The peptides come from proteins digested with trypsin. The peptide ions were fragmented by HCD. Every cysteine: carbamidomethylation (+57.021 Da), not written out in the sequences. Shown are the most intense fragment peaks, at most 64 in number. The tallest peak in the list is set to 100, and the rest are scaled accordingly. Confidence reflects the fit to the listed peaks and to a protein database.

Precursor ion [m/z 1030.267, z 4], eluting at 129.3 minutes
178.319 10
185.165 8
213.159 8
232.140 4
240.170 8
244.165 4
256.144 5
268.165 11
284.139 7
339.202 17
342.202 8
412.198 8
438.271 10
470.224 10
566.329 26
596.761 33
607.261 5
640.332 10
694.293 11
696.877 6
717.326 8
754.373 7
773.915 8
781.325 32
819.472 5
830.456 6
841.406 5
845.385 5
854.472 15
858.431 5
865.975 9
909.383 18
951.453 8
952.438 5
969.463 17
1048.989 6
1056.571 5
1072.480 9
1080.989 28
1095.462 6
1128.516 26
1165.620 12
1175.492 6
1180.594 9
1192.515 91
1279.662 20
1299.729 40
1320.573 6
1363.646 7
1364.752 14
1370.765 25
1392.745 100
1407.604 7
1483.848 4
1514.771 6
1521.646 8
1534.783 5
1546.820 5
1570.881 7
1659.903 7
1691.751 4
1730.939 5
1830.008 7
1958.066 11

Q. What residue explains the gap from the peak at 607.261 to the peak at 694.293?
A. Peak-to-peak difference 87.032; matches serine (S), residue mass 87.032.

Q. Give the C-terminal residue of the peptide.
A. Arginine, written R.

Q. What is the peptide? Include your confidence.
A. IVEVDAARPVDGGLPGIAVQPGVTDGLNSQPWQSSNNM[+15.9949]GR
Match probability: 99%

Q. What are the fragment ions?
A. {"232.140": "y2", "607.261": "y5", "694.293": "y6", "781.325": "y7", "909.383": "y8", "1095.462": "y9", "1192.515": "y10", "596.761": "y10^2", "1320.573": "y11", "1407.604": "y12", "1521.646": "y13", "1691.751": "y15", "1080.989": "y20^2", "1363.646": "y26^2", "213.159": "b2", "342.202": "b3", "854.472": "b8", "1165.620": "b11", "1279.662": "b13", "640.332": "b13^2", "1392.745": "b14", "696.877": "b14^2", "1546.820": "b16", "773.915": "b16^2", "1659.903": "b17", "830.456": "b17^2", "1730.939": "b18", "865.975": "b18^2", "1830.008": "b19", "1958.066": "b20", "1056.571": "b22^2", "717.326": "y7-CH4SO", "845.385": "y8-CH4SO", "1128.516": "y10-CH4SO", "1175.492": "y10-NH3", "1048.989": "y20-CH4SO^2", "1072.480": "y20-NH3^2", "185.165": "a2", "1364.752": "a14", "256.144": "int PW-CO", "268.165": "int GLP", "284.139": "int PW", "339.202": "int PGIA", "412.198": "int QPW", "438.271": "int PGIAV", "470.224": "int PGVTD", "566.329": "int PGIAVQ"}

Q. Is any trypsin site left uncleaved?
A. No site was missed.

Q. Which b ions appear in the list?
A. b2, b3, b8, b11, b13, b14, b16, b17, b18, b19, b20 and b22.

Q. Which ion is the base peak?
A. The ion b14 gives the peak at m/z 1392.745; it corresponds to the first 14 residues (IVEVDAARPVDGGL), charge 1+.

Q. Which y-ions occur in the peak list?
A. y2, y5, y6, y7, y8, y9, y10, y11, y12, y13, y15, y20 and y26.